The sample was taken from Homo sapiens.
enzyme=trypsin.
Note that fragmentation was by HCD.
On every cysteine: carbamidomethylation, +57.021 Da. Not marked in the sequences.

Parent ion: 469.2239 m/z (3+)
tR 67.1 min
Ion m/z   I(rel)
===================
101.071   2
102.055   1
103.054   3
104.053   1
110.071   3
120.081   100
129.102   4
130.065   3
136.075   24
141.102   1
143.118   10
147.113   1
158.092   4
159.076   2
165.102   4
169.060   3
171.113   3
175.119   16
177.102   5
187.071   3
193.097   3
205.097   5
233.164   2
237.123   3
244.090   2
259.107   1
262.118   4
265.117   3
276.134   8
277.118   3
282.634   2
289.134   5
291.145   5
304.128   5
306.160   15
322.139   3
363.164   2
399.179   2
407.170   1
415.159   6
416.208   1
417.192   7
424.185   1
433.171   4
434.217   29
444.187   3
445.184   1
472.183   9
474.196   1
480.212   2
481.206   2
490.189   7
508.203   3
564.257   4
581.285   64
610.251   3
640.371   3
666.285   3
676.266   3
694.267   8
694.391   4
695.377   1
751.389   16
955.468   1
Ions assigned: 175.119 is y1; 306.160 is y2; 434.217 is y3; 581.285 is y4; 291.145 is y4^2; 751.389 is y6; 187.071 is b2; 508.203 is b5; 158.092 is y1-NH3; 289.134 is y2-NH3; 416.208 is y3-H2O; 417.192 is y3-NH3; 564.257 is y4-NH3; 282.634 is y4-NH3^2; 169.060 is b2-H2O; 433.171 is b4-H2O; 490.189 is b5-H2O; 102.055 is a1; 159.076 is a2; 322.139 is a3; 480.212 is a5; 143.118 is int. GL-CO; 171.113 is int. GL; 177.102 is int. GF-CO; 205.097 is int. GF; 237.123 is int. YT-CO; 262.118 is int. GFG; 265.117 is int. YT; 276.134 is int. FQ; 363.164 is int. TGFG; 101.071 is imm Q; 104.053 is imm M; 120.081 is imm F; 136.075 is imm Y
Top hit: EGYTGFGLFQMR (prob. 0.99)
Elemental formula: C64H92N16O18S
Calculated monoisotopic mass: 1404.6496 Da
Error: +0.2 ppm
Intensity explained: 81%
Bonds covered: 7 of 11
Protein: Lysozyme-like protein 4 (LYZL4, Q96KX0)